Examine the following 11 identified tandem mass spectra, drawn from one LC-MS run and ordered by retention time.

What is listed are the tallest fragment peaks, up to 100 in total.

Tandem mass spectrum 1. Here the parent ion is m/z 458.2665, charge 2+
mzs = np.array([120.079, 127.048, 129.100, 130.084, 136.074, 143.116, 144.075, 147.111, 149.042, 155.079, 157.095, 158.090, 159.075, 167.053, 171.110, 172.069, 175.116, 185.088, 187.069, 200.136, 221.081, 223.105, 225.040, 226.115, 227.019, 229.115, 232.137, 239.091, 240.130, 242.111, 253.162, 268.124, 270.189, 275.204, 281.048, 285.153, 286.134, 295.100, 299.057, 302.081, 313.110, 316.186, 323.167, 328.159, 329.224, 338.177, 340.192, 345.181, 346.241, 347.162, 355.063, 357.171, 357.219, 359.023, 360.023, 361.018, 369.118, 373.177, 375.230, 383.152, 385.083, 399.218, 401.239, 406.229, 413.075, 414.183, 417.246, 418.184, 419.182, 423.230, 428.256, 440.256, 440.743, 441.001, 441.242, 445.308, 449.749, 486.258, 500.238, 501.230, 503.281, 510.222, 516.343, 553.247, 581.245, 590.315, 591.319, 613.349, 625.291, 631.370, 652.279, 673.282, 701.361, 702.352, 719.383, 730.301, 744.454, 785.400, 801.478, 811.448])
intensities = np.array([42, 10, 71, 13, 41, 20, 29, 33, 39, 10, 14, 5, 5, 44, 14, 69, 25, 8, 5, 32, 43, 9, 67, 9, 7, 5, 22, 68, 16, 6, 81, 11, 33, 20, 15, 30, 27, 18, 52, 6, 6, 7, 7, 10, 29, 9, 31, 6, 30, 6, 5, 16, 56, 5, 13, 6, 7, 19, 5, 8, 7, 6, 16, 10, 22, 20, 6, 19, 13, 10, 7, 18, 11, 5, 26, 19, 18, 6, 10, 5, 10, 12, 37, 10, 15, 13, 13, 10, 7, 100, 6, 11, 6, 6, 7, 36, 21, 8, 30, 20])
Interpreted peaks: 631.370: y6, 129.100: y1-18, 172.069: b2, 516.343: y5, 147.111: y1, 346.241: y3, 801.478: y8, 285.153: b3, 144.075: a2, 286.134: GLD internal, 744.454: y7, 275.204: y2, 445.308: y4, 449.749: precursor-17^2+, 401.239: y8^2+, 357.171: GLDA internal, 130.084: y1-17, 268.124: b3-17, 553.247: b6-17, 383.152: b4-17, 316.186: y6^2+, 399.218: LDAV internal
Plausible peptides:
* NGLDAVAKK: 0.99
Bonds covered: 8 of 8
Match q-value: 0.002
Neutral mass: 914.518 Da
Likely co-fragmented peptide: SPGYYDGR (2+, m/z 457.70): 175.116: y1, 185.088: b2, 232.137: y2, 242.111: b3, 347.162: y3, 510.222: y4, 673.282: y5

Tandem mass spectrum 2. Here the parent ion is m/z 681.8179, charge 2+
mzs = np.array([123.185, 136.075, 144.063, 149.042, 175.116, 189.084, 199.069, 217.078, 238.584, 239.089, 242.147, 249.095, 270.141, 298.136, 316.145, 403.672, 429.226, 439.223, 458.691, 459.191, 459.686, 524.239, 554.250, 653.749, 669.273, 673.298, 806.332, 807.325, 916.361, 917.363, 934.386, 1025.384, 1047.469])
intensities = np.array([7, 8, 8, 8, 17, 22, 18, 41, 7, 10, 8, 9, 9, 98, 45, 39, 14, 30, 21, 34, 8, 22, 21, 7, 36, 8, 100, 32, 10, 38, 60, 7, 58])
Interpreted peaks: 806.332: y6, 298.136: b3-18, 934.386: y7, 1047.469: y8, 316.145: b3, 217.078: b2, 403.672: y6^2+, 917.363: y7-17, 669.273: y5, 439.223: y3, 524.239: y8^2+, 189.084: a2, 458.691: y7-18^2+, 554.250: y4, 199.069: b2-18, 175.116: y1, 429.226: b4, 136.075: Y immonium, 242.147: IQ internal, 673.298: precursor-17^2+
Plausible peptides:
* DTVIQHDDTYR: 0.99
Bonds covered: 8 of 10
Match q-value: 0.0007
Neutral mass: 1361.621 Da

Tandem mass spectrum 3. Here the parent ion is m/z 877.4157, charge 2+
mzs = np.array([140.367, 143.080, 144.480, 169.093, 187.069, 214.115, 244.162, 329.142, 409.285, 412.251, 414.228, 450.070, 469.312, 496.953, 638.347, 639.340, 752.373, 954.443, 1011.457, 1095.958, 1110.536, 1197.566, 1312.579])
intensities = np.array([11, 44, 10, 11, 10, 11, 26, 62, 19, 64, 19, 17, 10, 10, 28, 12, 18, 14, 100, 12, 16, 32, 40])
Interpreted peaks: 329.142: b3, 1312.579: y11, 1197.566: y10, 1110.536: y9, 214.115: b2
Plausible peptides:
* NVDLDSAM(ox)M(ox)QNRSLK: 0.90
Bonds covered: 5 of 14
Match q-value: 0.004
Neutral mass: 1752.817 Da

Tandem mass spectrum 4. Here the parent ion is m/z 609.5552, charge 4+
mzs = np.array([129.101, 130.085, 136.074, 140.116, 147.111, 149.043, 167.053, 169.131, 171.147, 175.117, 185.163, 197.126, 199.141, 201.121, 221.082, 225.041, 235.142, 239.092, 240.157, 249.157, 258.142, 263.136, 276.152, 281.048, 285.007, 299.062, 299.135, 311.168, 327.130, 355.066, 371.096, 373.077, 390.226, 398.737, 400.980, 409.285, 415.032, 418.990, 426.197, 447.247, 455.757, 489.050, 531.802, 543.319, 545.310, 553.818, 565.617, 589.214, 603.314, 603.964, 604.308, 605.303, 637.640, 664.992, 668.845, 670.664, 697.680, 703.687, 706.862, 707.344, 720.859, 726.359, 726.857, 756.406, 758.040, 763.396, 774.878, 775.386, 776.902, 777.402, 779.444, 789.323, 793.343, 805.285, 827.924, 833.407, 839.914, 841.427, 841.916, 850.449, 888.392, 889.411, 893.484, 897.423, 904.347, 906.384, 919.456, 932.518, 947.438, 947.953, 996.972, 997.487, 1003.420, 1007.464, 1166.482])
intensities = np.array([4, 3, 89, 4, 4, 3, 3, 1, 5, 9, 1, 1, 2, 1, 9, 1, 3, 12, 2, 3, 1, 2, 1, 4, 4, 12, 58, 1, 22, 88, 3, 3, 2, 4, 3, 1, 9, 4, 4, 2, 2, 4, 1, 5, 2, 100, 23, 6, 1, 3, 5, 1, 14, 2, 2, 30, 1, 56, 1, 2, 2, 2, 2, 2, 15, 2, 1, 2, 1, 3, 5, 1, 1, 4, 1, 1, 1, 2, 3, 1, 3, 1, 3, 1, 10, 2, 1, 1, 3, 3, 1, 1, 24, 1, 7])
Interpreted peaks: 553.818: y10^2+, 136.074: Y immonium, 299.135: a2, 703.687: y19^3+, 670.664: y18^3+, 565.617: y15^3+, 327.130: b2, 758.040: y20^3+, 637.640: y17^3+, 175.117: y1, 779.444: y7-17, 543.319: y5, 171.147: VV-28 internal, 398.737: y7^2+, 426.197: b3, 893.484: y8-17, 947.438: y17-17^2+, 235.142: YV-28 internal, 603.964: y16^3+, 545.310: y10-17^2+, 199.141: VV internal, 668.845: y12^2+, 726.857: y13^2+ M+1, 263.136: YV internal, 726.359: y13^2+, 390.226: y7-17^2+, 455.757: y8^2+, 447.247: y8-17^2+, 169.131: PV-28 internal, 311.168: PVN internal, 197.126: PV internal, 996.972: y18-17^2+, 201.121: VT internal
Plausible peptides:
* YYVVTDSRDDDPVNPRPGTLR: 0.99
Bonds covered: 13 of 20
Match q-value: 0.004
Neutral mass: 2434.192 Da

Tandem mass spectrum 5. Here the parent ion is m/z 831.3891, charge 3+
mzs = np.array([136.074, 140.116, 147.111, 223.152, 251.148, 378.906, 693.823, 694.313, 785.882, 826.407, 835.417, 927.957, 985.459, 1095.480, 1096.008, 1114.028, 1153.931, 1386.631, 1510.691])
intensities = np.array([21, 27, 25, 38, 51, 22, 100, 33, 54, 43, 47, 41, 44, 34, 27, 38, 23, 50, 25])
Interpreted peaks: 693.823: y13^2+, 785.882: y15^2+, 1386.631: y13, 835.417: y16^2+, 985.459: y19^2+, 826.407: y16-18^2+, 927.957: y18^2+, 147.111: y1, 136.074: Y immonium
Plausible peptides:
* GGSTGYDNAVALPAGGRGDEEELEK: 0.90
Bonds covered: 6 of 24
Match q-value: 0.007
Neutral mass: 2491.145 Da

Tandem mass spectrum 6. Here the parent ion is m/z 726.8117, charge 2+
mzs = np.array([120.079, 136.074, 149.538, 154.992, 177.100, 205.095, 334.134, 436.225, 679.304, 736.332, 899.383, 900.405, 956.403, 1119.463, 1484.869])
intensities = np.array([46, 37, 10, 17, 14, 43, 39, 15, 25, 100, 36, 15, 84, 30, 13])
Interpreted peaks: 736.332: y8, 956.403: y10, 120.079: F immonium, 205.095: b2, 334.134: b3, 136.074: Y immonium, 899.383: y9, 1119.463: y11, 679.304: y7, 436.225: y4, 177.100: a2
Plausible peptides:
* FGEYGYGGGEFGGR: 0.90
Bonds covered: 7 of 13
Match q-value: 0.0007
Neutral mass: 1451.609 Da

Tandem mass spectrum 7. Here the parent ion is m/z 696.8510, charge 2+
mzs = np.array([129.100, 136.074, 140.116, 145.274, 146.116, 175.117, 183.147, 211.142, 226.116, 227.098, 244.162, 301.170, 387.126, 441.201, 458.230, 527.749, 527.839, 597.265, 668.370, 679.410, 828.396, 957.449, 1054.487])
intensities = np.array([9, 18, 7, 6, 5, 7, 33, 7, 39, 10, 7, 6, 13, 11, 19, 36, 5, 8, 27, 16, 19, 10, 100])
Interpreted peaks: 1054.487: y9, 226.116: b3, 527.749: y9^2+, 183.147: PI-28 internal, 668.370: y6, 828.396: y7, 458.230: y4, 441.201: y4-17, 957.449: y8, 227.098: PE internal, 597.265: PIPEC(cam) internal, 211.142: PI internal, 175.117: y1
Plausible peptides:
* GAPIPEC(cam)PIPGER: 0.99
Bonds covered: 7 of 12
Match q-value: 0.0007
Neutral mass: 1391.687 Da

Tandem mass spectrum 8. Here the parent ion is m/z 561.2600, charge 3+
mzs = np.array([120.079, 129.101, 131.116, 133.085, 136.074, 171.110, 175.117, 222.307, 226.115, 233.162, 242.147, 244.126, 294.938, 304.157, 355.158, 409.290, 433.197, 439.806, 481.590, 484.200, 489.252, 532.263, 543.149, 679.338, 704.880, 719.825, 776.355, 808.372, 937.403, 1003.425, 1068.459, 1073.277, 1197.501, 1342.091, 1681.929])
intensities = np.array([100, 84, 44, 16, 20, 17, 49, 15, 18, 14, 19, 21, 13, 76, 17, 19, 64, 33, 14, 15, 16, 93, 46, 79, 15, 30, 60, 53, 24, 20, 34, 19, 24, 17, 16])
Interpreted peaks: 120.079: F immonium, 532.263: y4, 679.338: y5, 304.157: y2, 433.197: y3, 808.372: y6, 175.117: y1, 1068.459: y8, 937.403: y7, 1197.501: y9, 244.126: DK internal, 1003.425: b8, 242.147: b2
Plausible peptides:
* LQDKEMEEFVEER: 0.90
Bonds covered: 10 of 12
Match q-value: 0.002
Neutral mass: 1680.758 Da

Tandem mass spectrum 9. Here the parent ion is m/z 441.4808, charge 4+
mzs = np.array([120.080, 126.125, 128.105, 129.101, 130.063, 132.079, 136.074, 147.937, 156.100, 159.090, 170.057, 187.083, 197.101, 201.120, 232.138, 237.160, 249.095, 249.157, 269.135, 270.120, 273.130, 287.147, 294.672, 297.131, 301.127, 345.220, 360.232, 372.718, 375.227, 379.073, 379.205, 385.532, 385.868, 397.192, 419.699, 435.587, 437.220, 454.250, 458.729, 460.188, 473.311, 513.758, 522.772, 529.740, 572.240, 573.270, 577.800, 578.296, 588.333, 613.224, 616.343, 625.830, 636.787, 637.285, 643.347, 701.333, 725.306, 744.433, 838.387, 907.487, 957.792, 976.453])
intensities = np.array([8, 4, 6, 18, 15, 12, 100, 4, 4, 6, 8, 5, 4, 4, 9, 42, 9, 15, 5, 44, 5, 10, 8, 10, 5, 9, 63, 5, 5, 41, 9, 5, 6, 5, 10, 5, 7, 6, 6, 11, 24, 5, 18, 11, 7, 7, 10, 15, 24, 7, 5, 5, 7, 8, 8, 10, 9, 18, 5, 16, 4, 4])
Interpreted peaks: 136.074: Y immonium, 360.232: y3, 237.160: y4^2+, 588.333: y5, 473.311: y4, 129.101: y1-18, 744.433: y7, 522.772: y9^2+, 907.487: y8, 578.296: y10-17^2+, 460.188: b3-18, 529.740: b8-18^2+, 297.131: b2-18, 701.333: b5-18, 419.699: b6-18^2+, 287.147: a2, 577.800: y10-18^2+, 379.205: LQH internal, 637.285: b10-17^2+, 643.347: y11^2+, 294.672: y5^2+, 636.787: b10-18^2+, 573.270: b4-18, 437.220: precursor-17^4+, 454.250: y8^2+, 159.090: W immonium, 301.127: HY internal, 372.718: y7^2+, 838.387: b6-18, 273.130: HY-28 internal
Plausible peptides:
* QWYLQHYGVDIGRK: 0.90
Bonds covered: 7 of 13
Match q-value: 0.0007
Neutral mass: 1761.894 Da

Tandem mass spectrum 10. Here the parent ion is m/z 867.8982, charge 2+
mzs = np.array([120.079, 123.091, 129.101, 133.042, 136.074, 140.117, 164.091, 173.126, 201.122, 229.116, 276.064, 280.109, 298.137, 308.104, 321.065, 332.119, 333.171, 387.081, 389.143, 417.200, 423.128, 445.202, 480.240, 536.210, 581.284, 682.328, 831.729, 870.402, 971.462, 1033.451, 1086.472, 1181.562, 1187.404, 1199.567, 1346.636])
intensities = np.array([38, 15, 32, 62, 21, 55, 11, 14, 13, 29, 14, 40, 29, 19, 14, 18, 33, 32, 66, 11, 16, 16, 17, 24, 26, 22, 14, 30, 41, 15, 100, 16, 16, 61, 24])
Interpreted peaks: 1086.472: y10, 389.143: b3, 133.042: C(cam) immonium, 1199.567: y11, 971.462: y9, 280.109: C(cam)F-28 internal, 120.079: F immonium, 333.171: y3, 129.101: y1-18, 870.402: y8, 229.116: b2, 581.284: y5, 536.210: b4, 1346.636: y12, 682.328: y6, 308.104: C(cam)F internal, 480.240: y4, 1181.562: y11-18, 423.128: DC(cam)F internal, 201.122: a2
Plausible peptides:
* LDC(cam)FLDTSTTTFGEK: 0.99
Bonds covered: 10 of 14
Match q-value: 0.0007
Neutral mass: 1733.782 Da

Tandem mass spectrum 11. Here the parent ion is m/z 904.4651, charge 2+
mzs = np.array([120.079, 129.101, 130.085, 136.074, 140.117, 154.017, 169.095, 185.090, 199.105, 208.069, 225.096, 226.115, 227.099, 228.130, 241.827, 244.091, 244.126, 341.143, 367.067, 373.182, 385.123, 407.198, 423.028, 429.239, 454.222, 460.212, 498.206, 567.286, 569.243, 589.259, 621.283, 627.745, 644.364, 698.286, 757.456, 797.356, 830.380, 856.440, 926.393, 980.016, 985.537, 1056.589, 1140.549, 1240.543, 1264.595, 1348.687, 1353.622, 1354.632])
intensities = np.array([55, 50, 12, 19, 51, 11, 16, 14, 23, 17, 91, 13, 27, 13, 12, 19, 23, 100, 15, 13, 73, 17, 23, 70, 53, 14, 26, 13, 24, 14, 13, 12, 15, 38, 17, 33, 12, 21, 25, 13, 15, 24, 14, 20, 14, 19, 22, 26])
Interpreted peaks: 429.239: y4, 120.079: F immonium, 129.101: y1-18, 1056.589: y10, 244.126: y2-17, 136.074: Y immonium, 1348.687: y12, 644.364: y6, 460.212: b4, 185.090: b2, 589.259: b5, 373.182: PFQ internal, 130.085: y1-17
Plausible peptides:
* SPFQEYADILSKPANK: 0.90
Bonds covered: 6 of 15
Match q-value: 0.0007
Neutral mass: 1806.916 Da

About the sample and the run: Experimental condition: organism: Nicotiana benthamiana. The enzyme used for digestion was trypsin. Mass spectrometer: Orbitrap Exploris 480. Fragmentation method: HCD.